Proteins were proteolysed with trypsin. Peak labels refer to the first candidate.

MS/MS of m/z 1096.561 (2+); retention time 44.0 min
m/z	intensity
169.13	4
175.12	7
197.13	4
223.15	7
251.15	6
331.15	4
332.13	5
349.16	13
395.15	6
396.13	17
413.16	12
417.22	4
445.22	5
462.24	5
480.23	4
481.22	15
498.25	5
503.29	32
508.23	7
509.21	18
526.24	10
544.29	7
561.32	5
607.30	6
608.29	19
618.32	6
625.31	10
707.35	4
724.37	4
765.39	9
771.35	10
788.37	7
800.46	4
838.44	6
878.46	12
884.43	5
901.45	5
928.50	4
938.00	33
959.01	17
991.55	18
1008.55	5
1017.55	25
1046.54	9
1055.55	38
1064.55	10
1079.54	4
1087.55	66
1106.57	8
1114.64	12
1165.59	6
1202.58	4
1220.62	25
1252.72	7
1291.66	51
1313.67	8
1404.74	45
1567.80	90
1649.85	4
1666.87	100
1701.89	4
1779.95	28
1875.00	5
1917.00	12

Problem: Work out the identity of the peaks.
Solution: y1 +R at 175.12, y4 +SLQ at 503.29, y5 +D at 618.32, y6 +F at 765.39, y7 +L at 878.46, y8 +I at 991.55, y9 +D at 1106.57, y10 +N at 1220.62, y11 +A at 1291.66, y12 +L at 1404.74, y13 +Y at 1567.80, y14 +V at 1666.87, y15 +I at 1779.95, y16 +H at 1917.00, y16++ at 959.01, b3 +QM(+15.99)H at 413.16, b4 +I at 526.24, b5 +V at 625.31, b6 +Y at 788.37, b7 +L at 901.45, y14-NH3 at 1649.85, b3-CH4SO at 349.16, b3-H2O at 395.15, b3-NH3 at 396.13, b4-CH4SO at 462.24, b4-H2O at 508.23, b4-NH3 at 509.21, b5-H2O at 607.30, b5-NH3 at 608.29, b6-CH4SO at 724.37, b6-NH3 at 771.35, b7-NH3 at 884.43, a4 at 498.25, parent-CH4SO++ at 1064.55, parent-H2O++ at 1087.55, internal HI-CO at 223.15, internal HI at 251.15

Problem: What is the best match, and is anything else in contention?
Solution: QM(+15.99)HIVYLANDILFDSLQR - very strong, 99%

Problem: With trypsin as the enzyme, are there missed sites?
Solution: Count: 0.

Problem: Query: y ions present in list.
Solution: y1, y4, y5, y6, y7, y8, y9, y10, y11, y12, y13, y14, y15 and y16.